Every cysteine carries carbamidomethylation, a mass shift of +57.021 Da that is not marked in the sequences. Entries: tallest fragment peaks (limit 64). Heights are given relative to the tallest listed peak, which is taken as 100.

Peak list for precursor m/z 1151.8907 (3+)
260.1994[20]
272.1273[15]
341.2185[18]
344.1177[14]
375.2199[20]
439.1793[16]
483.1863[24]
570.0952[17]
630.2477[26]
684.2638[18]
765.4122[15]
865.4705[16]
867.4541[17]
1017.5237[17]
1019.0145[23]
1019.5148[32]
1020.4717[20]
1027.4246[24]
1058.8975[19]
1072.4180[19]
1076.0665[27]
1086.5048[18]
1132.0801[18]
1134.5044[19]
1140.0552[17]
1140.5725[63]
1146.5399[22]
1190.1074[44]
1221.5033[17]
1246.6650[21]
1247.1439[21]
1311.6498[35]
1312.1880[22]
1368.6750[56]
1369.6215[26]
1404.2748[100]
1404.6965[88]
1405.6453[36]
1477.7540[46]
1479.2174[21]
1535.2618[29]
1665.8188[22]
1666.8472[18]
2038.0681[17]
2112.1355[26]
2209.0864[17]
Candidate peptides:
  GVDNNFADELVELSTALEHQ(+0.98)EYITFLEDLK [0.80]
Precursor neutral mass: 3452.650 Da
Peak assignments:
260.20  y2
375.22  y3
865.47  y7
1665.82  y13
1019.51  y17^2
1076.07  y18^2
1140.57  y19^2
1190.11  y20^2
1246.67  y21^2
1368.68  y23^2
1477.75  y25^2
272.13  b3
1132.08  y19-NH3^2
483.19  b5-NH3
630.25  b6-NH3

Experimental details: Sample origin: Cricetulus griseus. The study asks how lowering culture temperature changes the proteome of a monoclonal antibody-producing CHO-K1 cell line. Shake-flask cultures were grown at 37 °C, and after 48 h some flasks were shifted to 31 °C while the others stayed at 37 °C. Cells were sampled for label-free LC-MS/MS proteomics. The sample: strain: CHO-K1 (monoclonal antibody producing); material: cells; medium: SFM-II; treatment: temperature shift to 31 °C. The protease used was trypsin. Tandem mass spectra were obtained on Orbitrap Eclipse by means of HCD fragmentation.